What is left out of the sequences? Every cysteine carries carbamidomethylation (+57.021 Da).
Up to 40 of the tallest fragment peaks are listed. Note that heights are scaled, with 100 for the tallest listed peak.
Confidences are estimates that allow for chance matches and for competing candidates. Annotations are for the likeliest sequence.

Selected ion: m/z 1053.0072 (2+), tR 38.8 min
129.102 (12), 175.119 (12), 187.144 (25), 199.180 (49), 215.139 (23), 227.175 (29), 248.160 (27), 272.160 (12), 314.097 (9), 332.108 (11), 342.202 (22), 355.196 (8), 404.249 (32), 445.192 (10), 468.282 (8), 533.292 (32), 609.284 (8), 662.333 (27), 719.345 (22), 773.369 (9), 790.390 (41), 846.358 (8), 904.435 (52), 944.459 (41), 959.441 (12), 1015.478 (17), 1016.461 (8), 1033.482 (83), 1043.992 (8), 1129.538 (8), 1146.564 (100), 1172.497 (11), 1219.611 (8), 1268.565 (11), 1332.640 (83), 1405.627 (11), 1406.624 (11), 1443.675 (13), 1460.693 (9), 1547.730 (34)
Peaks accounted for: 248.16: y2; 404.25: y4; 533.29: y5; 662.33: y6; 790.39: y8; 904.44: y9; 1033.48: y10; 1146.56: y11; 1332.64: y12; 1460.69: y13; 1547.73: y14; 227.18: b2; 342.20: b3; 773.37: b7; 959.44: b8; 1443.68: b13; 129.10: y1-18; 1129.54: y11-17; 199.18: a2; 1043.99: p-18^2; 314.10: internal-DSE-18; 332.11: internal-DSE; 445.19: internal-LDSE
Peptide candidates: {"LLDSESQWLENGAEEGVTK": "99%"}
Mods: none
Formula: C90H141N23O35
Share of listed intensity explained: 75%
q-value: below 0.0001
From protein: Palmitoyltransferase ZDHHC20 (Zdhhc20, Q5Y5T1)
Protein positions: 349-367
Measured neutral mass: 2104.000 Da
Order taken from the database: S4-E5, G12-A13, G16-V17, T18-K19

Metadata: The sample was sourced from Mus musculus. Conditions of this sample: strain: NIH3T3; material: cell lysate; extract: biotinylated 20(S)-hydroxycholesterol probe pulldown. For digestion, trypsin was used. The fragments were produced by HCD.